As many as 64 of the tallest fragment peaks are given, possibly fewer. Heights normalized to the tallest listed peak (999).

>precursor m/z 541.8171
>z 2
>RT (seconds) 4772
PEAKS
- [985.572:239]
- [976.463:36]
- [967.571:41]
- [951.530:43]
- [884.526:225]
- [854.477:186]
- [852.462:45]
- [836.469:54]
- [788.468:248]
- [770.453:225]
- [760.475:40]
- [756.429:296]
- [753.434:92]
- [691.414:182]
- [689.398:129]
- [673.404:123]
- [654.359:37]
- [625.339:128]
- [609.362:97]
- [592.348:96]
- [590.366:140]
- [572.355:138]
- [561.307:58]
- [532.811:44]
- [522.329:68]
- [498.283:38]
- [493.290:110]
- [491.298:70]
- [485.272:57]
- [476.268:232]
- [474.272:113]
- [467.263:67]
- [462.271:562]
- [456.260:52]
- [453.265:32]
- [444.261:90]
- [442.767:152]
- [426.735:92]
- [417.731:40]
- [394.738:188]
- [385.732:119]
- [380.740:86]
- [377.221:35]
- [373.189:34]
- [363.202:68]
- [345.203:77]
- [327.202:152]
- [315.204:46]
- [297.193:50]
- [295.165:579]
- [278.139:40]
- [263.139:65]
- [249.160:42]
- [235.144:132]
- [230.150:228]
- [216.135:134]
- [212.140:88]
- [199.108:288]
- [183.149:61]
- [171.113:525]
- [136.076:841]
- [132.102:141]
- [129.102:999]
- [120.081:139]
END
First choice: PTKFSKVYL
Certainty: secure
Other contenders: none found
Modified residues: none
Theoretical neutral mass: 1081.6172 Da
Precursor mass error: +2.3 ppm
Matched intensity: 71%
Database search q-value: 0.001
Protein: Ankyrin repeat domain-containing protein 17 isoform X1 (LOC113496677, A0A7E5VUF2)
Termini: one end was not made by the enzyme
Order not shown by the fragments: none
Explained peaks:
y1 132.102
y2 295.165
y4 522.329
y5 609.362
y6 756.429
y7 884.526
y7++ 442.767
y8 985.572
y8++ 493.290
b2 199.108
b3 327.202
b4 474.272
b5 561.307
b6 689.398
b6++ 345.203
b7 788.468
b7++ 394.738
b8 951.530
b8++ 476.268
y8-H2O 967.571
b4-H2O 456.260
b7-H2O 770.453
b7-H2O++ 385.732
b8-H2O++ 467.263
a2 171.113
a7 760.475
precursor-H2O++ 532.811
internal TK-H2O 212.140
internal SK 216.135
internal TK 230.150
internal VY-CO 235.144
internal VY 263.139
internal SKV-H2O 297.193
internal SKV 315.204
internal KFS 363.202
internal TKF 377.221
internal FSKV 462.271
internal KFSK 491.298
imm(F) 120.081
imm(Y) 136.076

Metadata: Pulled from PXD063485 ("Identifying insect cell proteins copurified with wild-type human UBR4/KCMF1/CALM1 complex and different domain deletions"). This one is from Trichoplusia ni. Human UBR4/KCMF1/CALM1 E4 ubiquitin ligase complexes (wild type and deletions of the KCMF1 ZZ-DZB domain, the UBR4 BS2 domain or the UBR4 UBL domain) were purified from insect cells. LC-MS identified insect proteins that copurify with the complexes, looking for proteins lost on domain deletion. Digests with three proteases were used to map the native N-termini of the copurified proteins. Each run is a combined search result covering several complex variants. Recorded for this sample: strain: High Five cells; material: purified recombinant human UBR4/KCMF1/CALM1 complex with copurified insect proteins; extract: HisTrap affinity and size-exclusion purification. Proteins were digested with Asp-N. MS2 spectra: HCD, acquired on Orbitrap Exploris 480.